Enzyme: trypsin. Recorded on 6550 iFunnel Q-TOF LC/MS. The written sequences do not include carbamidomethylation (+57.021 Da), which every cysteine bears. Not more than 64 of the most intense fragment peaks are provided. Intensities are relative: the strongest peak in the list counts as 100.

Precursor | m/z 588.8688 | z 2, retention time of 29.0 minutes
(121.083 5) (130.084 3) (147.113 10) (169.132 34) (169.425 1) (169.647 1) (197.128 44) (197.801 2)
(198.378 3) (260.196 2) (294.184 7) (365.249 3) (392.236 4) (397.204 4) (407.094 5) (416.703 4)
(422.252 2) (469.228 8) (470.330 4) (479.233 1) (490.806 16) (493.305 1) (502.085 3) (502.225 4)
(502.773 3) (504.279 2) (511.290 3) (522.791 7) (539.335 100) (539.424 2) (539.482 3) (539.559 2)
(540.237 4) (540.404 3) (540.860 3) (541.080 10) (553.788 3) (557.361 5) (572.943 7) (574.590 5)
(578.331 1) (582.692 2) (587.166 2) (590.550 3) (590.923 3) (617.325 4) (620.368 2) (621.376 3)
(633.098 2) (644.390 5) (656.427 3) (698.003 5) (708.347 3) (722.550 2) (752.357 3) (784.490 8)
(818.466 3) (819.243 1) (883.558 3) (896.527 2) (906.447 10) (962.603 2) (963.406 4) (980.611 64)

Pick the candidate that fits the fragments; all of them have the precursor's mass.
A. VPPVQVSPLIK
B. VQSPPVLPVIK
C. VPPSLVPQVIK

The answer is A. Match counts for b and y ions: 13 for A, 4 for B and 9 for C.

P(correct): 0.99
Assignments: 130.084 (y1-NH3), 147.113 (y1), 169.132 (a2), 197.128 (b2), 260.196 (y2), 294.184 (b3), 470.330 (y4), 490.806 (y9(2+)), 504.279 (b5-NH3), 511.290 (int. PVQVS), 539.335 (y10(2+)), 557.361 (y5), 620.368 (b6), 656.427 (y6), 784.490 (y7), 883.558 (y8), 962.603 (y9-H2O), 980.611 (y9)